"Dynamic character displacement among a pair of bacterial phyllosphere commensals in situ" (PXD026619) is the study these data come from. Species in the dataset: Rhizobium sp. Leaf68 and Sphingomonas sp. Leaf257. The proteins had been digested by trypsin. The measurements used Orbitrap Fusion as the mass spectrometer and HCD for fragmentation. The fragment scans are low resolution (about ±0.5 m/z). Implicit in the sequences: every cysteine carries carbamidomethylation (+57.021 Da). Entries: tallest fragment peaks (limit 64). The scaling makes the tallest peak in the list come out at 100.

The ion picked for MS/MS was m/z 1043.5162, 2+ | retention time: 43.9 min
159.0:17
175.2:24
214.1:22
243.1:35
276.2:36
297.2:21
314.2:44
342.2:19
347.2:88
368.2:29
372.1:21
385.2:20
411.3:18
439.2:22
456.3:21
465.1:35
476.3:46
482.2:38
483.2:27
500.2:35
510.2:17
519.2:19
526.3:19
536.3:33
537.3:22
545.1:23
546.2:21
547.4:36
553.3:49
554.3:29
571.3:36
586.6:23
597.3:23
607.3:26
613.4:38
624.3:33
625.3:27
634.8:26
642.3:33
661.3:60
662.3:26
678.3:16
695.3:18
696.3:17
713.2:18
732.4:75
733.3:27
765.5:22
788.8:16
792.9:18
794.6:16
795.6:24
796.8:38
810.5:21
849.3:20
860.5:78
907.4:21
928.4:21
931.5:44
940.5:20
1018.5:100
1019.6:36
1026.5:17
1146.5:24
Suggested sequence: ASVNQAAANLQSAQANAEATR
Confidence in the match: confident
Mods: none
Share of listed intensity explained: 51%
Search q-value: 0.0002
From protein: Efflux RND transporter periplasmic adaptor subunit (N4G62_15060, A0ABU5LUG2)
Precursor neutral mass: 2085.018 Da
Fragment matches:
- y1, 175.2
- y2, 276.2
- y3, 347.2
- y4, 476.3
- y5, 547.4
- y6, 661.3
- y7, 732.4
- y8, 860.5
- y9, 931.5
- y10, 1018.5
- y11, 1146.5
- b2, 159.0
- b4, 372.1
- b5, 500.2
- b6, 571.3
- b7, 642.3
- b10, 940.5
- b5-H2O, 482.2
- b6-H2O, 553.3
- b7-H2O, 624.3
- b8-H2O, 695.3
- y6 isotope, 662.3
- y7 isotope, 733.3
- y10 isotope, 1019.6